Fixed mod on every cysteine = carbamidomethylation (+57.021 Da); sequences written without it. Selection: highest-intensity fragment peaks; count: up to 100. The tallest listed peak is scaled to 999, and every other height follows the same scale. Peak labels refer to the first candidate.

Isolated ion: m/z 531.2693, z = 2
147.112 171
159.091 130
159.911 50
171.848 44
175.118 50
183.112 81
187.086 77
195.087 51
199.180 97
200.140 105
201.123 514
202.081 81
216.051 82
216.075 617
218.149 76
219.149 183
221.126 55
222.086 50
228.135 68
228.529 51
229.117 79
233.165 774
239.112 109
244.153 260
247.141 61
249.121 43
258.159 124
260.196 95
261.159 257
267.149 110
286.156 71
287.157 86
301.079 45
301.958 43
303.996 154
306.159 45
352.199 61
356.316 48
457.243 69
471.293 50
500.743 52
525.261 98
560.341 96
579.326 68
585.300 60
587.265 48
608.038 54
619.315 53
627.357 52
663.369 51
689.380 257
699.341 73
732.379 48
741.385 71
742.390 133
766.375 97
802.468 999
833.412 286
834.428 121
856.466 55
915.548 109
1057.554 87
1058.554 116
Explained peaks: {"147.112": "y1 +K", "457.243": "y3 +YF", "585.300": "y4 +Q", "833.412": "y6 +TF", "229.117": "b2 +DI", "201.123": "a2"}
First choice: DITFQYFK (fairly high)
Modifications: none; Monoisotopic mass: 1060.5229 Da; Matched intensity: 14%; Cleavages seen: 4 of 7; Protein's organism: Bos taurus; Precursor neutral mass: 1060.524 Da
Apparently also in the isolation window: FLLENSVLK [z=2] - y2 260.196, b2 261.159, y5 560.341, y6 689.380, y7 802.468, y8 915.548

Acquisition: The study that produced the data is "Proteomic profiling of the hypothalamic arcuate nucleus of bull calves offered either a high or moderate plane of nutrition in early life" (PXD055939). Taxonomy: Bos taurus. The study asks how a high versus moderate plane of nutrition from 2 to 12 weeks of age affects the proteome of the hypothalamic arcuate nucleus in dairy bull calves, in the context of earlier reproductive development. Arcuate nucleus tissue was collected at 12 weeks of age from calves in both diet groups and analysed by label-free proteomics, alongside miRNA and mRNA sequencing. Experimental condition: material: hypothalamic arcuate nucleus. Protein cleavage by trypsin. Mass spectrometer: Q Exactive HF. Fragmentation method: HCD.